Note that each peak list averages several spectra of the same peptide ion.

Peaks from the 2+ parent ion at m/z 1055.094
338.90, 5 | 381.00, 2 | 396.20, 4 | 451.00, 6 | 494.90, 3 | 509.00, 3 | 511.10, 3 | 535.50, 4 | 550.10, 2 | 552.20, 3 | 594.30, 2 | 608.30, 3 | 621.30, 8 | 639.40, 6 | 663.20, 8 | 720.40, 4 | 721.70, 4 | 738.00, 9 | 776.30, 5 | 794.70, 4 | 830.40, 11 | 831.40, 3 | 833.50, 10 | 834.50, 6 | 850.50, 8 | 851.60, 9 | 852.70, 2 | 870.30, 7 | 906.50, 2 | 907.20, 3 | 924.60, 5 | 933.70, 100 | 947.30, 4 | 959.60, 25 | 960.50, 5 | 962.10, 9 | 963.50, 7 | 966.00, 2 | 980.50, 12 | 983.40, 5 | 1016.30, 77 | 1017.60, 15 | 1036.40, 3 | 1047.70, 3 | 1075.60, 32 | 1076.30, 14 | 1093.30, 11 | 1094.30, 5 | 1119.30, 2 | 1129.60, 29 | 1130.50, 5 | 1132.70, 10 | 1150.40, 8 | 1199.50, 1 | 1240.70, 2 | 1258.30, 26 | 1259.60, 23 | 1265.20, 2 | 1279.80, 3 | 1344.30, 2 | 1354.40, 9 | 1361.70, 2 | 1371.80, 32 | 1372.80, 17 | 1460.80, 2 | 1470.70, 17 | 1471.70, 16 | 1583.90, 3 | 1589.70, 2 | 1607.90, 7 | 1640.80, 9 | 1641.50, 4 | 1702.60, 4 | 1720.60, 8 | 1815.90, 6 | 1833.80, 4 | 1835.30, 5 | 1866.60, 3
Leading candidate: GSVPQGLVLEIGETVQILEK
Conf.: near certain
Other possibilities: nothing close
Molecular formula: C94H161N23O31 | Monoisotopic mass: 2108.1729 Da | Matched intensity: 75% | Bond coverage: 12 of 19 | Residues the ladder does not order: G1-V3, P4-Q5, T14-Q16, E19-K20
Interpreted peaks:
830.40,y7
959.60,y8
1016.30,y9
1129.60,y10
1258.30,y11
1371.80,y12
1470.70,y13
1583.90,y14
1640.80,y15
933.70,y17 2+
639.40,b7
851.60,b9
980.50,b10
1093.30,b11
1150.40,b12
1607.90,b16
1833.80,b18
1240.70,y11-H2O
1017.60,y19-H2O 2+
451.00,b5-H2O
509.00,b6-NH3
621.30,b7-H2O
720.40,b8-H2O
833.50,b9-H2O
963.50,b10-NH3
1075.60,b11-H2O
1076.30,b11-NH3
1132.70,b12-H2O
1589.70,b16-H2O
1815.90,b18-H2O
831.40,y7 M+1
852.70,b9 M+1
960.50,y8 M+1
1094.30,b11 M+1
1130.50,y10 M+1
1372.80,y12 M+1
1471.70,y13 M+1

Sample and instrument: Source species: Rattus norvegicus. For these spectra the fragmentation method was CID. Fragment masses are of low resolution, good to about 0.5 m/z.